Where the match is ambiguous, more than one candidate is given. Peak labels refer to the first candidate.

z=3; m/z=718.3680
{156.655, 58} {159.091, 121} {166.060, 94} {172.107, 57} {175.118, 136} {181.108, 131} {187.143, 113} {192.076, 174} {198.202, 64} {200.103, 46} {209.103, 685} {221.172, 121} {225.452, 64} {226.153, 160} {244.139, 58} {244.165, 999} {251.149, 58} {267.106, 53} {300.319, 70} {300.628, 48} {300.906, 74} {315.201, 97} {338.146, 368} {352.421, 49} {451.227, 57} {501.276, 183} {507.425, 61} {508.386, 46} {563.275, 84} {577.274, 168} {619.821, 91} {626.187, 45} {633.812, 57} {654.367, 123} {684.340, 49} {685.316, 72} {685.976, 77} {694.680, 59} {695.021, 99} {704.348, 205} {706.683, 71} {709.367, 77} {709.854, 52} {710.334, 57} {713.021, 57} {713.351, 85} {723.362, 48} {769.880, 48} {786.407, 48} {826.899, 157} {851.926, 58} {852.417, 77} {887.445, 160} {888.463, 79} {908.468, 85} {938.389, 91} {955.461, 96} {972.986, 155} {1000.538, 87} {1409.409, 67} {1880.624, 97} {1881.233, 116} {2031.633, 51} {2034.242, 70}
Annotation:
244.165 y2
209.103 b2
338.146 b3
704.348 b13-NH3²⁺
501.276 y4
577.274 b10²⁺
887.445 y8
226.153 y2-H2O
826.899 b15²⁺
972.986 y17²⁺
181.108 a2
159.091 immonium W
315.201 y3
955.461 b17²⁺
1000.538 y9
908.468 y16²⁺
694.680 y18³⁺
851.926 y15²⁺
251.149 int(HI)
451.227 b4
633.812 b11²⁺
267.106 int(HE)
684.340 b12²⁺
786.407 y7
723.362 y13²⁺
Rank 1: AHELKEHNGHITGIDWAPK, 99%
Formula: C96H145N29O28
Precursor error: +0.4 ppm
Bonds covered: 11 of 18
Source protein: Actin-related protein 2/3 complex subunit 1A (ARPC1A, Q92747)
Residues: 45-63
Measured neutral mass: 2152.082 Da
Order not shown by the fragments: K5-E6, H7-H10, G13-D15, P18-K19

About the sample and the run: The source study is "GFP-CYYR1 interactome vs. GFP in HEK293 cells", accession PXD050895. Source species: Homo sapiens. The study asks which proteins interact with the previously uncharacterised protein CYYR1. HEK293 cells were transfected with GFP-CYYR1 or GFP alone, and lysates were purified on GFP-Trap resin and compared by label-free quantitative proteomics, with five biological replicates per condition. Conditions of this sample: strain: HEK293; material: cell lysate; extract: GFP-Trap affinity pull-down. enzyme=trypsin. The mass spectrometer used was Q Exactive HF-X, with HCD as the fragmentation method.